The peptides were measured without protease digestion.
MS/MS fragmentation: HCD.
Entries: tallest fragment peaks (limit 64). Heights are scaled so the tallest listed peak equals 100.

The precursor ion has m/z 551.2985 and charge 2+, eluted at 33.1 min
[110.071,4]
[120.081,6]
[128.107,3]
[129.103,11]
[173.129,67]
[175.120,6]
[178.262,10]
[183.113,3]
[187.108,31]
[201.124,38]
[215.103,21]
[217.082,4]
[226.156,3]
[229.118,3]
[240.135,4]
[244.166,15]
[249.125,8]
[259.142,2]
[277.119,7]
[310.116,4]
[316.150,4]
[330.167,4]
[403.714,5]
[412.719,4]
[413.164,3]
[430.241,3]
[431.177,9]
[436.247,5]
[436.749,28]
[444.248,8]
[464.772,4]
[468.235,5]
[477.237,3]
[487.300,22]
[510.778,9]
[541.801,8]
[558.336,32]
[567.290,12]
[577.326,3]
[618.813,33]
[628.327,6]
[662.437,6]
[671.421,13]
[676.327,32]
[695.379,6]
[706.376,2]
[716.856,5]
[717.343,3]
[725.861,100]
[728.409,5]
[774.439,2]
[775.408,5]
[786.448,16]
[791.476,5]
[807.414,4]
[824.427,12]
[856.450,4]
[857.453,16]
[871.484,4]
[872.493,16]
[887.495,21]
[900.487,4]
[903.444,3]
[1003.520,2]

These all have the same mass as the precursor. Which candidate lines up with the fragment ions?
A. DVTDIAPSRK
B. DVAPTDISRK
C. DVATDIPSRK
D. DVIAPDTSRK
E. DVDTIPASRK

Best fit: A

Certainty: 99%
Matched peaks:
y5+ 558.336
a2+ 187.108
y4+ 487.300
y8+ 887.495
b2+ 215.103
y7+ 786.448
y6+ 671.421
y1-H2O+ 129.103
b4+ 431.177
y8++ 444.248
b3+ 316.150
int TDI 330.167
b4-H2O+ 413.164